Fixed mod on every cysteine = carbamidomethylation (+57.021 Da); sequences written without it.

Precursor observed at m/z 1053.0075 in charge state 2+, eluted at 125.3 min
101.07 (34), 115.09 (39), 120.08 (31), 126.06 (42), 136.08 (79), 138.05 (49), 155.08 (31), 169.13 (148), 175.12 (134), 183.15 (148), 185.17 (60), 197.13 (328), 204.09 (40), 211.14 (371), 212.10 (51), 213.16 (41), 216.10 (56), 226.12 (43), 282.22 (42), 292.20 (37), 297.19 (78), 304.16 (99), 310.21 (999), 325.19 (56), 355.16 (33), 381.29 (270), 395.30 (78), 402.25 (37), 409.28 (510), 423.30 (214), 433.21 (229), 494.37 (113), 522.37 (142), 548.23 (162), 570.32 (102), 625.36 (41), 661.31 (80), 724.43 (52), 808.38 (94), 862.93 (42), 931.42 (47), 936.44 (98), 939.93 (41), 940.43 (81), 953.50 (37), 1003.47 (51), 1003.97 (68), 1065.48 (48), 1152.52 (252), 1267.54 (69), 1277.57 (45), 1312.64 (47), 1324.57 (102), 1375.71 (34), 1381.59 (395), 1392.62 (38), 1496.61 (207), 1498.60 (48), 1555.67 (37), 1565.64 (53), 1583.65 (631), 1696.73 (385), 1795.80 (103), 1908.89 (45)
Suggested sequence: VPLVISDGGDSEQFIDEER (99%)
Modified residues: none | Elemental formula: C90H141N23O35 | Theoretical neutral mass: 2103.9960 Da | Explained intensity: 84% | Cleavages seen: 18 of 18 | Protein match: Salivary acidic proline-rich phosphoprotein 1/2 (PRH1, P02810) | Location: 28-46 | Species: Homo sapiens | Neutral mass: 2104.000 Da | Residues the ladder does not order: none
What each peak is: 175.12 (y1) | 304.16 (y2) | 433.21 (y3) | 548.23 (y4) | 661.31 (y5) | 808.38 (y6) | 936.44 (y7) | 1065.48 (y8) | 1152.52 (y9) | 1267.54 (y10) | 1324.57 (y11) | 1381.59 (y12) | 1496.61 (y13) | 1583.65 (y14) | 1696.73 (y15) | 1795.80 (y16) | 1908.89 (y17) | 1003.47 (y18++) | 197.13 (b2) | 310.21 (b3) | 409.28 (b4) | 522.37 (b5) | 724.43 (b7) | 953.50 (b10) | 1565.64 (y14-H2O) | 292.20 (b3-H2O) | 169.13 (a2) | 282.22 (a3) | 381.29 (a4) | 494.37 (a5) | 183.15 (internal-PL-CO) | 185.17 (internal-LV-CO) | 211.14 (internal-PL) | 213.16 (internal-LV) | 423.30 (internal-PLVI) | 625.36 (internal-PLVISD) | 101.07 (Q immonium) | 120.08 (F immonium) | 1003.97 (y18++ 13C)

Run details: Sample source (organism): Homo sapiens. The sample: material: stimulated saliva; extract: LysC and trypsin digest; method: nano-LC C18 reversed phase, Q Exactive HF, top12 DDA HCD. Fragmentation method: HCD.